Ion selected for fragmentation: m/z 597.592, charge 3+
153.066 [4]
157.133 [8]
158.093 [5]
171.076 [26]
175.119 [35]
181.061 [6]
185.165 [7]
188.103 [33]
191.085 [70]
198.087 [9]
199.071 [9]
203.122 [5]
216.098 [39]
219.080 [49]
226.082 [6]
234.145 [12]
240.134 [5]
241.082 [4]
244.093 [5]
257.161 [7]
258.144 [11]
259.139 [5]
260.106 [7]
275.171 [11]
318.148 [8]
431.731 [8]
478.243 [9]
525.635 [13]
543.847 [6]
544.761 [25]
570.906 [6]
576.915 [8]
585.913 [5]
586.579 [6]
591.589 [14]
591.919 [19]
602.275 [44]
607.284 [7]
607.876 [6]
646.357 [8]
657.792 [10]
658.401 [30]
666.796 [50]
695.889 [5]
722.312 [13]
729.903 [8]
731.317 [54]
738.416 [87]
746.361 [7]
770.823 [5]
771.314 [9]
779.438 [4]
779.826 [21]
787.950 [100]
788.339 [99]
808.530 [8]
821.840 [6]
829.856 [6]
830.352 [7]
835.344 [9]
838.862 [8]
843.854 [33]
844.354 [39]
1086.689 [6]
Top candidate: NTNEEDD(-h2o)EVREAMTR [uncertain] / NTNEEDDE(-h2o)VREAMTR [uncertain]
Protein: Double-strand break repair protein MRE11 (MRE11, P49959)
Protein positions: 511-525
Measured neutral mass: 1789.754 Da
Fragment annotation (first sequence):
* 175.119 = y1
* 478.243 = y4
* 607.284 = y5
* 431.731 = y7++
* 544.761 = y9++
* 602.275 = y10++
* 666.796 = y11++
* 731.317 = y12++
* 788.339 = y13++
* 838.862 = y14++
* 216.098 = b2
* 158.093 = y1-NH3
* 259.139 = y2-NH3
* 746.361 = y6-NH3
* 657.792 = y11-H2O++
* 722.312 = y12-H2O++
* 779.826 = y13-NH3++
* 829.856 = y14-H2O++
* 830.352 = y14-NH3++
* 198.087 = b2-H2O
* 199.071 = b2-NH3
* 188.103 = a2
* 591.589 = prec-H2O+++
* 591.919 = prec-NH3+++
* 226.082 = int NE-H2O
* 244.093 = int NE

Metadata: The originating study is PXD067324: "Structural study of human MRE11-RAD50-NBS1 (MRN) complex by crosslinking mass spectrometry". The sample was prepared from Homo sapiens. MRN (Expi293F) with 80 bp dsDNA, ATP and ATM crosslinked with BS3, SDS-PAGE, in-gel trypsin digestion, C18 StageTips; EASY-nLC 1200 55 cm C18 column, Orbitrap Exploris 480 DDA top10, stepped HCD; xiSEARCH crosslink search. Sample details: material: purified recombinant MRN complex with ATM and DNA; strain: Expi293F (expression host); treatment: BS3 crosslinking with 80 bp dsDNA, ATP and ATM; extract: in-gel trypsin digest. Digestion: trypsin. Source instrument: Orbitrap Exploris 480. Where isotope peaks gave a fragment's charge, it was converted to its singly charged m/z.